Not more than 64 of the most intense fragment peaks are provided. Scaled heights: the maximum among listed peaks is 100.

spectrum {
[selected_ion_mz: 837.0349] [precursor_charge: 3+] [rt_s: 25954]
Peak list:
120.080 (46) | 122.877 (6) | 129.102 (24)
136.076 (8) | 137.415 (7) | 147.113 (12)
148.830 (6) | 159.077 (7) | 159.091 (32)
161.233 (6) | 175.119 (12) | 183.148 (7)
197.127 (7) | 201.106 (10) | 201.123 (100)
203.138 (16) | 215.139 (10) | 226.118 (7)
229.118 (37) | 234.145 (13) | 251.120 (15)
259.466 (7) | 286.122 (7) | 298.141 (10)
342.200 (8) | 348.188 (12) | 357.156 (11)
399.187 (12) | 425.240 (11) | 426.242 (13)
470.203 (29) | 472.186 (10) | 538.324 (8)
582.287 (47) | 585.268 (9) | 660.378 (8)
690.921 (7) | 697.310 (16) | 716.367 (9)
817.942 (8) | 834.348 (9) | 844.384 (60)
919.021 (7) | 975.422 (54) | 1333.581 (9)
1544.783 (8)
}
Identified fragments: 147.11: y1 +K; 234.15: y2 +S; 348.19: y3 +N; 582.29: y5 +SF; 697.31: y6 +D; 844.38: y7 +F; 975.42: y8 +M; 1333.58: y12; 229.12: b2 +DL; 716.37: b6; 129.10: y1-H2O; 298.14: b3-H2O; 399.19: b4-H2O; 585.27: b5-H2O; 201.12: a2; 120.08: immonium F; 159.09: immonium W
Proposed peptide: DLSTWLDDVMDGSVMFDSFNSK
Reliability: highly likely
Formula: C109H161N25O39S2; Intensity explained: 65%; Bonds covered: 10 of 21

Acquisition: Biological source: Trichoplax sp. H2. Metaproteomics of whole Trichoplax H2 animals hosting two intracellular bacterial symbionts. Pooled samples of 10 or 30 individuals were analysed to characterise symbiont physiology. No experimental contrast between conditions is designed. Sample conditions: material: whole animals. The peptides come from proteins digested with trypsin. Acquired on Q Exactive with HCD.